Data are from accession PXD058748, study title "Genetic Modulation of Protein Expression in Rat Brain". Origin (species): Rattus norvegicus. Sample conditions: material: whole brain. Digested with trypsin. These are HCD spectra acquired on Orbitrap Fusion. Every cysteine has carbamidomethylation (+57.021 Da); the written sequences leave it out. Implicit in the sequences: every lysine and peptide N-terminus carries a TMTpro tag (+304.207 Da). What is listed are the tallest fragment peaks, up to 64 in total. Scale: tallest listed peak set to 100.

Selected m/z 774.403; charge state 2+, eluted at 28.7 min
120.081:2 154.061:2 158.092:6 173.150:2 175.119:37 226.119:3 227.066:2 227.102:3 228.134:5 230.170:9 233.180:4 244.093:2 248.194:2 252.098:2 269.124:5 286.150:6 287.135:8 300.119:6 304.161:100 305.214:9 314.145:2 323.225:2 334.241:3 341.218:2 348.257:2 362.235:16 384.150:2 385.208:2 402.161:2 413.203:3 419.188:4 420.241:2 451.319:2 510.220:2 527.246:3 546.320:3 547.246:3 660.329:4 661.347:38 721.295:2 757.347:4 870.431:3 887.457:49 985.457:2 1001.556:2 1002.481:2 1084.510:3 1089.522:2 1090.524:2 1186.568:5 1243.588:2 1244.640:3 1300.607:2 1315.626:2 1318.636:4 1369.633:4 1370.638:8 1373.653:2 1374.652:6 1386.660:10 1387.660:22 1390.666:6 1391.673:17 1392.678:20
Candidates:
#1 GPSDINLQDER, 0.99
Molecular formula: C58[13C]7H107N17[15N]2O24; Monoisotopic mass: 1546.7912 Da; Intensity explained: 67%; Precursor neutral mass: 1546.791 Da; Residues the ladder does not order: I5-N6
Fragment annotation:
158.092	y1-NH3
175.119	y1
228.134	internal IN
244.093	internal QD
286.150	y2-H2O
287.135	y2-NH3
300.119	internal PSD
304.161	y2
305.214	intact tag
334.241	a1
341.218	internal INL
362.235	b1
402.161	y3-NH3
413.203	internal PSDI
419.188	y3
527.246	internal PSDIN
546.320	b3
547.246	y4
660.329	y5
661.347	b4
757.347	y6-NH3
870.431	y7-NH3
887.457	y7
985.457	y8-NH3
1001.556	b7
1002.481	y8
1089.522	y9
1090.524	y9 iso1
1186.568	y10
1244.640	b9